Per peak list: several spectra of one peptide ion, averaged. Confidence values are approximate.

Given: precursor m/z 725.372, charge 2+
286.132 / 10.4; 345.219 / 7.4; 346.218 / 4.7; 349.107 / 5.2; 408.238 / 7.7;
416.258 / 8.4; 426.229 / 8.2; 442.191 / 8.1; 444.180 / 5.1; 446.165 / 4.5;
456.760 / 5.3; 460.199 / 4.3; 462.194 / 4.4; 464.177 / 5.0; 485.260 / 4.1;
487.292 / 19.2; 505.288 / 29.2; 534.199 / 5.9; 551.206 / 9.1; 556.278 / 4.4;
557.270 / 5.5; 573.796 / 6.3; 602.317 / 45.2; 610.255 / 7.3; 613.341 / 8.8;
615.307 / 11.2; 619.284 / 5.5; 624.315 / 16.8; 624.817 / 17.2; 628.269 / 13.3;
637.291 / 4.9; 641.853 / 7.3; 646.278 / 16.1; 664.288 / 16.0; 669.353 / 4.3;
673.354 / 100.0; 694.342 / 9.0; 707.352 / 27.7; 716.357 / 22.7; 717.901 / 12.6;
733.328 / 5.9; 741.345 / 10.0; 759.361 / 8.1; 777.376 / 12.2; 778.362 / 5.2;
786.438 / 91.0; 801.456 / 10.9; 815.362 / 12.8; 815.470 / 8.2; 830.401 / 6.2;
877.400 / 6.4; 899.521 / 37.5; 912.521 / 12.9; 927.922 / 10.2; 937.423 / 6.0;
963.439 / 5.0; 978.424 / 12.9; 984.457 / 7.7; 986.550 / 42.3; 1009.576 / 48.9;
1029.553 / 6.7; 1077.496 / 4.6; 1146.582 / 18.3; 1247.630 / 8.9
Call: TTTC[Carbamidomethyl]SLLADAAGLR (prob. 99%)
Matched intensity: 60%; Cleavages seen: 10 of 13; Stretches of unproven order: G12-R14
Fragment matches: y3 345.219, y4 416.258, y5 487.292, y6 602.317, y7 673.354, y8 786.438, y9 899.521, y10 986.550, y11 1146.582, y11++ 573.796, y12 1247.630, y12++ 624.315, b4 464.177, b5 551.206, b6 664.288, b7 777.376, b9 963.439, y10-NH3++ 485.260, y12-H2O++ 615.307, b3-H2O 286.132, b4-H2O 446.165, b6-H2O 646.278, b7-H2O 759.361, b8-H2O 830.401, p-H2O++ 716.357, internal TC[Carbamidomethyl]SL 462.194, y12++ 13C 624.817

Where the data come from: The material is from Zea mays. Fragmentation was done with CID.